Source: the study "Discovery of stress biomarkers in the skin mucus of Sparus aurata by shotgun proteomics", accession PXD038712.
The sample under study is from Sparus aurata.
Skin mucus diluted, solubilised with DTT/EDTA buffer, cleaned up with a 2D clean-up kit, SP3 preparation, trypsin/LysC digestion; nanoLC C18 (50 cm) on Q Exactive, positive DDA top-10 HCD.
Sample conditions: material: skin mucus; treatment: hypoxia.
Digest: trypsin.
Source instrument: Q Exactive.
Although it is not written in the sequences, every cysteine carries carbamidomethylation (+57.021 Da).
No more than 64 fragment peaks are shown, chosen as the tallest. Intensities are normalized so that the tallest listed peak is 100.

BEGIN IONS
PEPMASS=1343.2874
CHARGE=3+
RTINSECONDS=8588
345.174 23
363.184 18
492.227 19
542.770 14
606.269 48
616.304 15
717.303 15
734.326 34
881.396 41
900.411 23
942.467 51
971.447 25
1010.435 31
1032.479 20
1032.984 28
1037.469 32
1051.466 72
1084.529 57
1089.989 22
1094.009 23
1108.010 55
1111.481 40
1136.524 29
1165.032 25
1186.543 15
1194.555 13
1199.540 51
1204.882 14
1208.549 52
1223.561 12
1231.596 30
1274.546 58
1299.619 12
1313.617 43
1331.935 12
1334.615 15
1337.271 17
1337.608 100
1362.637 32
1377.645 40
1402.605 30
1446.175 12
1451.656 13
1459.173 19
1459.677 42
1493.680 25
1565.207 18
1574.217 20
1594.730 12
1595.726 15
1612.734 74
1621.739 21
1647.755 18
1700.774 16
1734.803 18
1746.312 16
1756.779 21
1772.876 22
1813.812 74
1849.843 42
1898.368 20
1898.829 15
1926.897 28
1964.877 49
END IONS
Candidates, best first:
#1 ATQDERGAAAIFMMQLDDHLGGSPIQYTEFQNEESK (very high, 99%)
PTMs: none
Precursor error: +1.0 ppm
Bonds covered: 24 of 35
Protein match: Scinderin like a (scinla, A0A671V506)
Protein positions: 65-100
Peak annotations: 345.17 y3-H2O; 363.18 y3; 492.23 y4; 542.77 b11++; 606.27 y5; 616.30 b12++; 717.30 y6-NH3; 734.33 y6; 881.40 y7; 900.41 b9; 971.45 b10; 1010.44 y8; 1032.48 y18++; 1032.98 y18++ iso1; 1051.47 b19++; 1084.53 b11; 1089.99 y19++; 1108.01 b20++; 1111.48 y9; 1136.52 b21++; 1165.03 b22++; 1199.54 b23-H2O++; 1208.55 b23++; 1231.60 b12; 1274.55 y10; 1313.62 b25++; 1337.27 p-H2O+++; 1337.61 p-NH3+++; 1362.64 b13; 1377.65 b26++; 1402.61 y11; 1459.17 b27++; 1459.68 b27++ iso1; 1493.68 b14; 1565.21 b29-H2O++; 1574.22 b29++; 1594.73 y13-H2O; 1595.73 y13-NH3; 1612.73 y13; 1621.74 b15; 1647.76 b30++; 1734.80 b16; 1756.78 y15; 1813.81 y16; 1849.84 b17; 1926.90 y17; 1964.88 b18